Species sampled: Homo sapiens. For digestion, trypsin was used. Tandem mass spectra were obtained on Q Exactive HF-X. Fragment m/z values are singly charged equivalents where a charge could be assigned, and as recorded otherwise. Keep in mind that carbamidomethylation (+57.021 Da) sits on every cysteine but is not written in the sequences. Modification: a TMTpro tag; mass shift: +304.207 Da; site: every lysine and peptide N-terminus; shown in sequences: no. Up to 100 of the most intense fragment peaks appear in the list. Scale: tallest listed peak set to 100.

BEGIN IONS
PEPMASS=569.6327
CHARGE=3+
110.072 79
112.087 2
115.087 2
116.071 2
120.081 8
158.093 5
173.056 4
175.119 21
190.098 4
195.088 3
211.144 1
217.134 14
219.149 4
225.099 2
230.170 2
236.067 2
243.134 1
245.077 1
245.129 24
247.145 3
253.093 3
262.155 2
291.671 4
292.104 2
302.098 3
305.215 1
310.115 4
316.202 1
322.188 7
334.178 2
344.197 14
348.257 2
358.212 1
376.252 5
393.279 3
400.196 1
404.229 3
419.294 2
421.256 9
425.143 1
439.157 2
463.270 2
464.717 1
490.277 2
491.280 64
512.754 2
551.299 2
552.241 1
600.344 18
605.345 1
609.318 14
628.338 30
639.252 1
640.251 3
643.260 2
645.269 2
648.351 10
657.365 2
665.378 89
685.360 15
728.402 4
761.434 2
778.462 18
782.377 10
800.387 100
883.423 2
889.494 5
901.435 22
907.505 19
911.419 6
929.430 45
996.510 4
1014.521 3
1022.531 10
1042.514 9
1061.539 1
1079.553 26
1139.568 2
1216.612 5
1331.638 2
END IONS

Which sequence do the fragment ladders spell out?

Precursor: m/z 569.6327; charge: 3+; neutral mass: 1705.876 Da.

y ladder as read from the C-terminus, with water plus a proton (19.018) as the base:
y1 175.119: +156.101 = R
y2 322.188: +147.069 = F
y3 421.256: +99.068 = V
y5 665.378: +244.122 = a mass that would fit F + P, or L/I + M
y6 778.462: +113.084 = L/I
y7 907.505: +129.043 = E
y8 1022.531: +115.026 = D
y9 1079.553: +57.022 = G
y10 1216.612: +137.059 = H
y11 1331.638: +115.026 = D
Remaining mass between the last y ion and MH+: 375.25 = A with the terminal +304.21

Reading from the N-terminal end, the b series starts at a proton (1.007):
b1 376.252: +375.245 = A with the terminal +304.21
b2 491.280: +115.028 = D
b3 628.338: +137.058 = H
b4 685.360: +57.022 = G
b5 800.387: +115.027 = D
b6 929.430: +129.043 = E
b7 1042.514: +113.084 = L/I
b8 1139.568: +97.054 = P

Across the two ladders, b 1139.568 to the complement of y 421.256: 147.07 = F

The matched peptide is ADHGDELPFVFR, calculated mass 1705.875 Da. Telling L from I takes more than these masses.

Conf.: almost certain
Identified fragments:
110.07: imm(H)
112.09: imm(R-NH3)
120.08: imm(F)
158.09: y1-NH3
173.06: GD internal
175.12: y1
195.09: HG internal
211.14: LP internal
217.13: PF-CO internal
219.15: FV-CO internal
225.10: DH-CO internal
243.13: EL internal
245.08: DE internal
245.13: PF internal
247.15: FV internal
253.09: DH internal
302.10: GDE internal
305.22: cleaved tag
310.12: DHG internal
322.19: y2
334.18: b4-H2O^2
344.20: PFV internal
348.26: a1
358.21: LPF internal
376.25: b1
404.23: y3-NH3
421.26: y3
425.14: DHGD internal
439.16: HGDE internal
491.28: b2
512.75: b7-H2O^2
551.30: y4-NH3
600.34: a3
628.34: b3
648.35: y5-NH3
657.37: a4
665.38: y5
685.36: b4
761.43: y6-NH3
778.46: y6
782.38: b5-H2O
800.39: b5
889.49: y7-H2O
901.44: a6
907.51: y7
911.42: b6-H2O
929.43: b6
1014.52: a7
1022.53: y8
1042.51: b7
1061.54: y9-H2O
1079.55: y9
1139.57: b8
1216.61: y10
1331.64: y11